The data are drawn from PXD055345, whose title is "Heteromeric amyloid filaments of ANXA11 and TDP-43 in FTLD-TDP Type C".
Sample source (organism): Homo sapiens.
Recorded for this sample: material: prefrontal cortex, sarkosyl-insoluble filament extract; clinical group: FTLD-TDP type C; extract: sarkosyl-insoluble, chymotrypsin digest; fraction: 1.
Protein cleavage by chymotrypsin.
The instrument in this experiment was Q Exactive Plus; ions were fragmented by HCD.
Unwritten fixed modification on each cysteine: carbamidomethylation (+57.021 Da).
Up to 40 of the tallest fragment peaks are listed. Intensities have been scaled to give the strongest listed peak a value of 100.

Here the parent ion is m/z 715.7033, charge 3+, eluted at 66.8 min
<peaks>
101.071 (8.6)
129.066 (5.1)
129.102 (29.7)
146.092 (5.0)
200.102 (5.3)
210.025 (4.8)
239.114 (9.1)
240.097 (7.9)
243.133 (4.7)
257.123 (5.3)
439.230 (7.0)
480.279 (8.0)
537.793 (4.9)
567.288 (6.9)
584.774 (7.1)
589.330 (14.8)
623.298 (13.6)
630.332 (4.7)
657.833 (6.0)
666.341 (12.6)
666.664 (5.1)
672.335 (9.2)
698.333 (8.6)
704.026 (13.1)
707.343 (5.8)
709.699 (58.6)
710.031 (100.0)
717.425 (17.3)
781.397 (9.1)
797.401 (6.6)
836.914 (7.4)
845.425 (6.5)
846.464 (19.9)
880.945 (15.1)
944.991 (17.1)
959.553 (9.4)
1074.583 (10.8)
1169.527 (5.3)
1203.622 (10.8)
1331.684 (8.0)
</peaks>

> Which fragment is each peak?
101.071 a1; 200.102 int(AQ); 239.114 b2-H2O; 240.097 b2-NH3; 243.133 y2-H2O; 257.123 b2; 439.230 b4-NH3; 480.279 y8(2+); 537.793 y9(2+); 567.288 b5-NH3; 584.774 b10-H2O(2+); 589.330 y5; 630.332 y16(3+); 657.833 y11-NH3(2+); 666.341 y11(2+); 698.333 b6-NH3; 709.699 precursor-H2O(3+); 710.031 precursor-NH3(3+); 717.425 y6; 781.397 y13(2+); 797.401 b7-NH3; 836.914 y14-NH3(2+); 845.425 y14(2+); 846.464 y7; 880.945 y15(2+); 944.991 y16(2+); 959.553 y8; 1074.583 y9; 1169.527 b10-NH3; 1203.622 y10; 1331.684 y11

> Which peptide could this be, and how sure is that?
QQKAQMVQEDLEKTRAEL, 0.99